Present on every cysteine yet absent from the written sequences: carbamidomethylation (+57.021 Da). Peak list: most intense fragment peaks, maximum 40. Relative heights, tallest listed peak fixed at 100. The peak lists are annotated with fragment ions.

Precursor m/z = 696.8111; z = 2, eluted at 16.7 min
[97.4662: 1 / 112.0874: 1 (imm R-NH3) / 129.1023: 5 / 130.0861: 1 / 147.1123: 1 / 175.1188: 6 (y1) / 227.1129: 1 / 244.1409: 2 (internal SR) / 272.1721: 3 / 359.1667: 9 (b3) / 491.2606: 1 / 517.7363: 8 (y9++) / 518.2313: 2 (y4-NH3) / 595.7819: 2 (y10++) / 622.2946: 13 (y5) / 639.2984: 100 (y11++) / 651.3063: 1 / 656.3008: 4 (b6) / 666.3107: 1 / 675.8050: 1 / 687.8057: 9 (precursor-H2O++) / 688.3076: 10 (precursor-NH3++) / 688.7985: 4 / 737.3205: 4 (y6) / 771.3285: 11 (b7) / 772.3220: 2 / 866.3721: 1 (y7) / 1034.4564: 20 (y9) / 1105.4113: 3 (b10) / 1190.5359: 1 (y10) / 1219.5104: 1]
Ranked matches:
- DSRPAEDSSCIR, near certain
Mods: only the fixed ones | Formula: C53H89N19O23S | Calculated mass: 1391.6099 Da | Mass error: -1.6 ppm | Bonds covered: 8 of 11 | Measured neutral mass: 1391.608 Da | Order not fixed by the main ion series: P4-A5, S8-C10

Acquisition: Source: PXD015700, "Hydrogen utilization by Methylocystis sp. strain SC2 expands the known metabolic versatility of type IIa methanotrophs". Sample: Methylocystis hydrogenophila. Sample conditions: strain: SC2; material: cells. Protein digestion was performed with trypsin. Instrument used: Q Exactive.